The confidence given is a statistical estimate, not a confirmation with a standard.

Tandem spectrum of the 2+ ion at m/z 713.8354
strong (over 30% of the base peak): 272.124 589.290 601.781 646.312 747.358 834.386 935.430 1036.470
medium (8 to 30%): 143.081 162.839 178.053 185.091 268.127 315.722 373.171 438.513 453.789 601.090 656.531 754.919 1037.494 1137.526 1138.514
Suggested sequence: STTTTTSTGPSETR
Posterior probability: 99%
Formula: C55H95N17O27 | Theoretical neutral mass: 1425.6583 Da | Error: -1.5 ppm | Matched intensity: 68% | Protein: Dihydrolipoyllysine-residue succinyltransferase component of 2-oxoglutarate dehydrogenase complex, mitochondrial (odhB, Q869Y7) | Residues: 199-212 | Precursor neutral mass: 1425.656 Da | Order taken from the database: S1-T3, S11-R14
Fragment matches: [(185.091, "internal PS"), (272.124, "b3-H2O"), (373.171, "b4-H2O"), (589.290, "y5"), (646.312, "y6"), (747.358, "y7"), (834.386, "y8"), (935.430, "b10"), (1036.470, "y10"), (1137.526, "y11")]

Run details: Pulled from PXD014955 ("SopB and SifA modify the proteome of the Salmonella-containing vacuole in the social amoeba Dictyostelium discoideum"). Species listed for the study: Dictyostelium discoideum and Salmonella enterica subsp. enterica serovar Typhimurium str. 14028S. Sample conditions: fraction: gel slice 3. The sample was digested using trypsin. Mass spectrometer Q Exactive, fragmentation HCD.